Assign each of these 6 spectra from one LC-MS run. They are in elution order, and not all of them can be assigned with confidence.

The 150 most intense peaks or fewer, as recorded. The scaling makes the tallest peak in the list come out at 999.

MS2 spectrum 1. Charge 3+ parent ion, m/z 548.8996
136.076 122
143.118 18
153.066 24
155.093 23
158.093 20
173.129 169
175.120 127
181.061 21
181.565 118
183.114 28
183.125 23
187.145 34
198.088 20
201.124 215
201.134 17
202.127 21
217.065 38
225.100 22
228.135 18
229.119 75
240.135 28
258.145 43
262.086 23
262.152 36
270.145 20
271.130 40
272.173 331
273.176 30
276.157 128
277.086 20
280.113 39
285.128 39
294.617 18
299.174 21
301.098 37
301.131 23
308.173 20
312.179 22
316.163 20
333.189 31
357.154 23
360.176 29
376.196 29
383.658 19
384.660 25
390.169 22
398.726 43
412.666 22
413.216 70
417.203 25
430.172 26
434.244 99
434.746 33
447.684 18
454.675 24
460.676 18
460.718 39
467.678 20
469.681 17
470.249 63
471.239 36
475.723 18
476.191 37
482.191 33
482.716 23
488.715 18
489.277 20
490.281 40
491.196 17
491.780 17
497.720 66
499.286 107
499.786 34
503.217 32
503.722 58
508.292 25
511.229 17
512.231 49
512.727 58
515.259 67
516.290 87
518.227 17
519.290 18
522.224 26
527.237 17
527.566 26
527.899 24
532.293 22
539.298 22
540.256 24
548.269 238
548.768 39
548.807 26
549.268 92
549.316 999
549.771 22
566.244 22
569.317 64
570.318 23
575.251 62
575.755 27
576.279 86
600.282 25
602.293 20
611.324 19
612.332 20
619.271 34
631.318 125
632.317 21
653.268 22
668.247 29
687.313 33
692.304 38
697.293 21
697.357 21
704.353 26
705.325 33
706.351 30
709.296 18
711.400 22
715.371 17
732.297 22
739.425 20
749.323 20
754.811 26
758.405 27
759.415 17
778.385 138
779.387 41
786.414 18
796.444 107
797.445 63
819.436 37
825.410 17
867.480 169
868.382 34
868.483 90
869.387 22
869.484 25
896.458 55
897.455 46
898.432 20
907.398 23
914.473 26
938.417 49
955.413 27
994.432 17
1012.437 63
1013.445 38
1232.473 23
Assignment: M[Oxidation]NFSHGSYEYHK[Acetyl]S [secure]
PTMs: oxidation on M1 and acetylation on K12
Elemental formula: C72H97N19O24S
Calculated mass: 1643.6675 Da
Source protein: Pyruvate kinase 1 (CDC19, P00549)
Neutral mass: 1643.677 Da
Stretches of unproven order: F3-S4, K12-S13
Fragment annotation:
- 276.157: y2
- 413.216: y3
- 576.279: y4
- 705.325: y5
- 868.382: y6
- 955.413: y7
- 1012.437: y8
- 575.251: y9 2+
- 692.304: y11 2+
- 749.323: y12 2+
- 262.086: b2
- 1232.473: b10
- 258.145: y2-H2O
- 687.313: y5-H2O
- 994.432: y8-H2O
- 497.720: y8-H2O 2+
- 566.244: y9-H2O 2+
- 198.088: b2-CH4SO
- 527.566: prec-CH4SO 3+
- 136.076: Imm-Y
- 143.118: Imm-K(ac)
- 527.899: prec-CH4SO 3+ 13C
- 575.755: y9 2+ 13C
- 869.387: y6 13C
- 1013.445: y8 13C

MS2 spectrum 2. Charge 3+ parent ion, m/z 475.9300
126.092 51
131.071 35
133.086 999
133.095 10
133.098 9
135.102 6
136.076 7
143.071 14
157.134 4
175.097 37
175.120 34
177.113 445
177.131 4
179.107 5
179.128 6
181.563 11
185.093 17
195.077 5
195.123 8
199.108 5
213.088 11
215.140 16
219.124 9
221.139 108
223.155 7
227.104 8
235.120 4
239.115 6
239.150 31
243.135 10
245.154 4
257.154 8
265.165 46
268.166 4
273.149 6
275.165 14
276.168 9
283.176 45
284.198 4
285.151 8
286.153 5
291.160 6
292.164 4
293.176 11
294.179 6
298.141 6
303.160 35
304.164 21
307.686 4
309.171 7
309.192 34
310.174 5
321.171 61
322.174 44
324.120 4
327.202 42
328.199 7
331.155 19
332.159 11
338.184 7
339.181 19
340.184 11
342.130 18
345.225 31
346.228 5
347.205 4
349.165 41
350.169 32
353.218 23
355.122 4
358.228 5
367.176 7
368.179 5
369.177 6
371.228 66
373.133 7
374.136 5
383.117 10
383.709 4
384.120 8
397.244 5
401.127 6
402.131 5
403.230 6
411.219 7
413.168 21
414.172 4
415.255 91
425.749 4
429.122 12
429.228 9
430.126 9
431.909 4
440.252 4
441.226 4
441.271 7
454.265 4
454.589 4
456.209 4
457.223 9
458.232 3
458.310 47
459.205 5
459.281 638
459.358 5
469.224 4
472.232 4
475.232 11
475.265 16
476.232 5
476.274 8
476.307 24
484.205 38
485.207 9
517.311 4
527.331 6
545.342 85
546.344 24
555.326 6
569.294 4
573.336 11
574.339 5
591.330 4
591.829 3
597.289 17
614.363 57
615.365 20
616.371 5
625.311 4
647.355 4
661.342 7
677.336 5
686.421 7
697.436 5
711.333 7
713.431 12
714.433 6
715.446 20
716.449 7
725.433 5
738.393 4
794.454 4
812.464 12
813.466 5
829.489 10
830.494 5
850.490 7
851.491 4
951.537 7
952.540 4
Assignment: DPEAALNK[Acetyl]SLK[Acetyl]R [uncertain]
Neutral mass: 1424.768 Da
Fragment annotation:
- 175.120: y1
- 345.225: y2
- 458.310: y3
- 545.342: y4
- 715.446: y5
- 358.228: y5 2+
- 829.489: y6
- 213.088: b2
- 342.130: b3
- 413.168: b4
- 484.205: b5
- 597.289: b6
- 711.333: b7
- 441.226: b8 2+
- 328.199: y2-NH3
- 527.331: y4-H2O
- 697.436: y5-H2O
- 812.464: y6-NH3
- 195.077: b2-H2O
- 324.120: b3-H2O
- 185.093: a2
- 456.209: a5
- 569.294: a6
- 126.092: Imm-K(ac)-NH3
- 346.228: y2 13C
- 414.172: b4 13C
- 485.207: b5 13C
- 546.344: y4 13C
- 716.449: y5 13C
- 813.466: y6-NH3 13C
- 830.494: y6 13C

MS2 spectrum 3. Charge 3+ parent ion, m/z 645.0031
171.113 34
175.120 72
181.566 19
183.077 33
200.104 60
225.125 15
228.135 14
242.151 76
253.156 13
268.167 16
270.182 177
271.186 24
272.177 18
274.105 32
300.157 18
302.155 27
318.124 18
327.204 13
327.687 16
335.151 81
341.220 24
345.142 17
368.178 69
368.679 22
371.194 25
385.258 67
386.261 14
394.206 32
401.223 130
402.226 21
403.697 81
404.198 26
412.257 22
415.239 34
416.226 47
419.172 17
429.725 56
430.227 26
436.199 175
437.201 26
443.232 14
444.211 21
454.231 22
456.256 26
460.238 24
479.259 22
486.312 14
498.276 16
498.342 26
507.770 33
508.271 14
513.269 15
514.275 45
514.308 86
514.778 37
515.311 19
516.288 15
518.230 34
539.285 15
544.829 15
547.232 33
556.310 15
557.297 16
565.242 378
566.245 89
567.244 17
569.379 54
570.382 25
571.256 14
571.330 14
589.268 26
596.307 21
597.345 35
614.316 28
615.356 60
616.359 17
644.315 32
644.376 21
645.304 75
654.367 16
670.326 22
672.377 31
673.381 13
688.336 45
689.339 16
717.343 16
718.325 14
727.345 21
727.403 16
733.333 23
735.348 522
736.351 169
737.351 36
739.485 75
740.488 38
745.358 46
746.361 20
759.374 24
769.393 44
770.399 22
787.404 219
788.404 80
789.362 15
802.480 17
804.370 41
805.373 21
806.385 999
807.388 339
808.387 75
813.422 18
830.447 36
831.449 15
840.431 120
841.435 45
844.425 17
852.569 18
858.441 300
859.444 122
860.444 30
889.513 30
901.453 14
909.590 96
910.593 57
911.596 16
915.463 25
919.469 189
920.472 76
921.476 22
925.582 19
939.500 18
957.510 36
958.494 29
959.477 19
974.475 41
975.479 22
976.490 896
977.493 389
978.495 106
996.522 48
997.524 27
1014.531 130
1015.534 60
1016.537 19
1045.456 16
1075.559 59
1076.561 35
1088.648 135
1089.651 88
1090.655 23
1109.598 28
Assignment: VK[Acetyl]MLTGDAVGIAK[Acetyl]ETC[Carbamidomethyl]R [probable]
PTMs: acetylation on K2, acetylation on K13 and carbamidomethylation on C16
Elemental formula: C81H141N23O27S2
Calculated mass: 1931.9809 Da
Source protein: Plasma membrane ATPase 1 (PMA1, P05030)
Neutral mass: 1931.987 Da
Stretches of unproven order: V1-K2
Fragment annotation:
- 175.120: y1
- 335.151: y2
- 436.199: y3
- 565.242: y4
- 735.348: y5
- 368.178: y5 2+
- 806.385: y6
- 403.697: y6 2+
- 919.469: y7
- 460.238: y7 2+
- 976.490: y8
- 1075.559: y9
- 270.182: b2
- 401.223: b3
- 514.308: b4
- 615.356: b5
- 672.377: b6
- 787.404: b7
- 394.206: b7 2+
- 858.441: b8
- 429.725: b8 2+
- 957.510: b9
- 479.259: b9 2+
- 1014.531: b10
- 507.770: b10 2+
- 318.124: y2-NH3
- 419.172: y3-NH3
- 547.232: y4-H2O
- 717.343: y5-H2O
- 718.325: y5-NH3
- 789.362: y6-NH3
- 901.453: y7-H2O
- 253.156: b2-NH3
- 597.345: b5-H2O
- 654.367: b6-H2O
- 327.687: b6-H2O 2+
- 769.393: b7-H2O
- 840.431: b8-H2O
- 939.500: b9-H2O
- 996.522: b10-H2O
- 1109.598: b11-H2O
- 486.312: a4
- 830.447: a8
- 171.113: int(AV)
- 228.135: int(AVG)
- 242.151: int(AK[Acetyl])
- 274.105: int(TGD)
- 300.157: int(K[Acetyl]E)
- 302.155: int(K[Acetyl]M)
- 341.220: int(AVGI)
- 345.142: int(TGDA)
- 371.194: int(AK[Acetyl]E)
- 412.257: int(GIAK[Acetyl])
- 415.239: int(K[Acetyl]ML)
- 516.288: int(K[Acetyl]MLT)
- 271.186: b2 13C
- 368.679: y5 2+ 13C
- 402.226: b3 13C
- 404.198: y6 2+ 13C
- 430.227: b8 2+ 13C
- 437.201: y3 13C
- 508.271: b10 2+ 13C
- 515.311: b4 13C
- 566.245: y4 13C
- 567.244: y4 13C2
- 616.359: b5 13C
- 673.381: b6 13C
- 736.351: y5 13C
- 737.351: y5 13C2
- 770.399: b7-H2O 13C
- 788.404: b7 13C
- 807.388: y6 13C
- 808.387: y6 13C2
- 831.449: a8 13C
- 841.435: b8-H2O 13C
- 859.444: b8 13C
- 860.444: b8 13C2
- 920.472: y7 13C
- 921.476: y7 13C2
- 977.493: y8 13C
- 978.495: y8 13C2
- 997.524: b10-H2O 13C
- 1015.534: b10 13C
- 1016.537: b10 13C2
- 1076.561: y9 13C

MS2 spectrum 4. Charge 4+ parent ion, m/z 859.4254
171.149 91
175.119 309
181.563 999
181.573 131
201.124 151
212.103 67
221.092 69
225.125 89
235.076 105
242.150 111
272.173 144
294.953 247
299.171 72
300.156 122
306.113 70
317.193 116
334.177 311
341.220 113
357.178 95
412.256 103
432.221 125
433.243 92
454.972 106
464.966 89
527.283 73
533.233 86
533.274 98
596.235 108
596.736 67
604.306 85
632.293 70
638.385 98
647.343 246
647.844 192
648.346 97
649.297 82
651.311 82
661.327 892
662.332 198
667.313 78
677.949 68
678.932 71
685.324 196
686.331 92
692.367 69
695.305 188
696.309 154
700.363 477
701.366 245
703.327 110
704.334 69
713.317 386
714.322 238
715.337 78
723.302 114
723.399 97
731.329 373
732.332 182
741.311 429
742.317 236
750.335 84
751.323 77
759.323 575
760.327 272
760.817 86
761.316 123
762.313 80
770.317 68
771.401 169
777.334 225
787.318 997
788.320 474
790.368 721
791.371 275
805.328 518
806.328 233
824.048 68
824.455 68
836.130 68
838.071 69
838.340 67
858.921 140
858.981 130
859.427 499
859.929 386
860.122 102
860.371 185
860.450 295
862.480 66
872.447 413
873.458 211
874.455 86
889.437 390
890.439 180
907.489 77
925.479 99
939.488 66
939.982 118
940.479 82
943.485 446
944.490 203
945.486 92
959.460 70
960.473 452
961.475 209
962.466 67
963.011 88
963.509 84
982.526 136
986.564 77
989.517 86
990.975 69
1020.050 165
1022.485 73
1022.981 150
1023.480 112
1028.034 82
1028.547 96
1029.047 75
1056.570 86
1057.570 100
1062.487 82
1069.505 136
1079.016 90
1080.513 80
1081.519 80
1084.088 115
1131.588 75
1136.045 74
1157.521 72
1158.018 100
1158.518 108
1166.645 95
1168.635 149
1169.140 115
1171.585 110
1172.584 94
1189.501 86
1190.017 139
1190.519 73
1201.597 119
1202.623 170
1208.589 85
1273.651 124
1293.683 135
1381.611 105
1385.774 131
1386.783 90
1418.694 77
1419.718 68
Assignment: no peptide assigned
Neutral mass: 3433.672 Da

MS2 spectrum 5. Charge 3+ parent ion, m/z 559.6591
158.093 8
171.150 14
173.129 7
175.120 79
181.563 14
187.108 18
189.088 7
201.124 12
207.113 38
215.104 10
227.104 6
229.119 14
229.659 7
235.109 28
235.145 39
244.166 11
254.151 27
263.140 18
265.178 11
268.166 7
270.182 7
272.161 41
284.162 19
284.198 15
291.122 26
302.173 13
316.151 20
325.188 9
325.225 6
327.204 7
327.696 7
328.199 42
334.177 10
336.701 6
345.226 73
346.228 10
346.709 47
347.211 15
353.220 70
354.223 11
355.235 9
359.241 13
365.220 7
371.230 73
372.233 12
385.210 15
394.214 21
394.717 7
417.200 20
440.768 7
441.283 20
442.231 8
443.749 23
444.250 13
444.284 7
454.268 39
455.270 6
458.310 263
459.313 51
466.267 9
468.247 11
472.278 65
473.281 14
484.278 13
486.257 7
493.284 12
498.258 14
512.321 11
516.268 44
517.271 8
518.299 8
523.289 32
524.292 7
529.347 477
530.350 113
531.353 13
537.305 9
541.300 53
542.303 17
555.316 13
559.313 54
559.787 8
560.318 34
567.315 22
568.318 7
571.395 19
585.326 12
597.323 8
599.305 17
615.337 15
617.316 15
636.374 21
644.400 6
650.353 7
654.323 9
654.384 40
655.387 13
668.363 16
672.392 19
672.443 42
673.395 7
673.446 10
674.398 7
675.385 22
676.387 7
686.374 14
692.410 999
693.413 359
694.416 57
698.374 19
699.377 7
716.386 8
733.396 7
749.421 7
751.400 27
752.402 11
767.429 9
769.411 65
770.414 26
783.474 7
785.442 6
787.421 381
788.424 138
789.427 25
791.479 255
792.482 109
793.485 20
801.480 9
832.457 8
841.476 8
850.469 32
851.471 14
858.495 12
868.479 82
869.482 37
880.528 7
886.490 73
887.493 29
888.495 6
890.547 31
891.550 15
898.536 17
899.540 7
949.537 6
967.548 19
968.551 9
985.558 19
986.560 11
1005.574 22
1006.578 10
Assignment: K[Acetyl]TVTSLDVVYALK[Acetyl]R [favoured] or [Acetyl]-KTVTSLDVVYALK[Acetyl]R [outside chance]
Neutral mass: 1675.955 Da
Fragment annotation, assuming the first:
- 175.120: y1
- 345.226: y2
- 458.310: y3
- 229.659: y3 2+
- 529.347: y4
- 265.178: y4 2+
- 692.410: y5
- 346.709: y5 2+
- 791.479: y6
- 890.547: y7
- 1005.574: y8
- 272.161: b2
- 371.230: b3
- 472.278: b4
- 672.392: b6
- 336.701: b6 2+
- 787.421: b7
- 394.214: b7 2+
- 886.490: b8
- 443.749: b8 2+
- 985.558: b9
- 493.284: b9 2+
- 158.093: y1-NH3
- 328.199: y2-NH3
- 441.283: y3-NH3
- 512.321: y4-NH3
- 675.385: y5-NH3
- 254.151: b2-H2O
- 353.220: b3-H2O
- 454.268: b4-H2O
- 541.300: b5-H2O
- 654.384: b6-H2O
- 327.696: b6-H2O 2+
- 769.411: b7-H2O
- 385.210: b7-H2O 2+
- 868.479: b8-H2O
- 967.548: b9-H2O
- 484.278: b9-H2O 2+
- 244.166: a2
- 444.284: a4
- 644.400: a6
- 858.495: a8
- 173.129: int(TV-CO)
- 187.108: int(DV-CO)
- 189.088: int(TS)
- 201.124: int(TV)
- 207.113: int(YA-CO)
- 215.104: int(DV)
- 229.119: int(LD)
- 235.109: int(YA)
- 235.145: int(VY-CO)
- 263.140: int(VY)
- 284.162: int(TVT-H2O)
- 284.198: int(LK[Acetyl])
- 302.173: int(TVT)
- 316.151: int(SLD)
- 334.177: int(VYA)
- 355.235: int(ALK[Acetyl])
- 417.200: int(TSLD)
- 518.299: int(YALK[Acetyl])
- 346.228: y2 13C
- 347.211: y5 2+ 13C
- 354.223: b3-H2O 13C
- 372.233: b3 13C
- 394.717: b7 2+ 13C
- 444.250: b8 2+ 13C
- 455.270: b4-H2O 13C
- 459.313: y3 13C
- 473.281: b4 13C
- 530.350: y4 13C
- 531.353: y4 13C2
- 542.303: b5-H2O 13C
- 655.387: b6-H2O 13C
- 673.395: b6 13C
- 676.387: y5-NH3 13C
- 693.413: y5 13C
- 694.416: y5 13C2
- 770.414: b7-H2O 13C
- 788.424: b7 13C
- 789.427: b7 13C2
- 792.482: y6 13C
- 793.485: y6 13C2
- 869.482: b8-H2O 13C
- 887.493: b8 13C
- 888.495: b8 13C2
- 891.550: y7 13C
- 968.551: b9-H2O 13C
- 986.560: b9 13C
- 1006.578: y8 13C

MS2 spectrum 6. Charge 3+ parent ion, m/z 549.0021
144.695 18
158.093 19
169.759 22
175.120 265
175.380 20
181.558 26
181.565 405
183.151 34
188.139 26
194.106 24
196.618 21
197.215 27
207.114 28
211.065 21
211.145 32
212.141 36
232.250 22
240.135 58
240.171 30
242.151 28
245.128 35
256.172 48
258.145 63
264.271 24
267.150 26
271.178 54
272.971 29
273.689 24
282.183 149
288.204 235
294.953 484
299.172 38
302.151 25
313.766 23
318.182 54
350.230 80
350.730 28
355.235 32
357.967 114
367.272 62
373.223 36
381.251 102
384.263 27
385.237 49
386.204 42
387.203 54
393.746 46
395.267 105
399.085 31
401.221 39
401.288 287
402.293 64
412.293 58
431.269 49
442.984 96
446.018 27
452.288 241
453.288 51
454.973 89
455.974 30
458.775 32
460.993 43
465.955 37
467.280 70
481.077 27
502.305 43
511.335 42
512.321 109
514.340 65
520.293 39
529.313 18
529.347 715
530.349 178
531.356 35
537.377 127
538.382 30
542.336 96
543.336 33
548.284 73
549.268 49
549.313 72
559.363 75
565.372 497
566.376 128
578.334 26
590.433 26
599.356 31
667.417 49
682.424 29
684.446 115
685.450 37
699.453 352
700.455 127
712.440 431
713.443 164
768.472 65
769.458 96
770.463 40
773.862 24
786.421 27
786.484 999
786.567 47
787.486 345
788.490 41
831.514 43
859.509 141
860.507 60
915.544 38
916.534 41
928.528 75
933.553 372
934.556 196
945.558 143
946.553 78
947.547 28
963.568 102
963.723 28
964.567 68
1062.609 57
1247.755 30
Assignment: K[Acetyl]PLALFFSK[Acetyl]QLLR [favoured]
Neutral mass: 1643.984 Da
Fragment annotation:
- 175.120: y1
- 288.204: y2
- 401.288: y3
- 529.347: y4
- 699.453: y5
- 350.230: y5 2+
- 786.484: y6
- 393.746: y6 2+
- 933.553: y7
- 467.280: y7 2+
- 381.251: b3
- 452.288: b4
- 565.372: b5
- 712.440: b6
- 859.509: b7
- 158.093: y1-NH3
- 271.178: y2-NH3
- 384.263: y3-NH3
- 511.335: y4-H2O
- 512.321: y4-NH3
- 682.424: y5-NH3
- 768.472: y6-H2O
- 769.458: y6-NH3
- 385.237: y6-NH3 2+
- 915.544: y7-H2O
- 916.534: y7-NH3
- 1062.609: y8-H2O
- 928.528: b8-H2O
- 240.171: a2
- 537.377: a5
- 684.446: a6
- 831.514: a7
- 183.151: int(PL-CO)
- 211.145: int(PL)
- 240.135: int(SK[Acetyl]-H2O)
- 242.151: int(QL)
- 258.145: int(SK[Acetyl])
- 282.183: int(PLA)
- 299.172: int(K[Acetyl]Q)
- 355.235: int(QLL)
- 386.204: int(SK[Acetyl]Q)
- 395.267: int(PLAL)
- 542.336: int(PLALF)
- 350.730: y5 2+ 13C
- 402.293: y3 13C
- 453.288: b4 13C
- 530.349: y4 13C
- 531.356: y4 13C2
- 538.382: a5 13C
- 543.336: int(PLALF) 13C
- 566.376: b5 13C
- 685.450: a6 13C
- 700.455: y5 13C
- 713.443: b6 13C
- 770.463: y6-NH3 13C
- 787.486: y6 13C
- 788.490: y6 13C2
- 860.507: b7 13C
- 934.556: y7 13C

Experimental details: Organism of origin: Saccharomyces cerevisiae. Experimental condition: material: cells; medium: medium lacking leucine and uracil. Peptides were generated by digestion with trypsin. Instrument: Orbitrap Eclipse; fragmentation: HCD.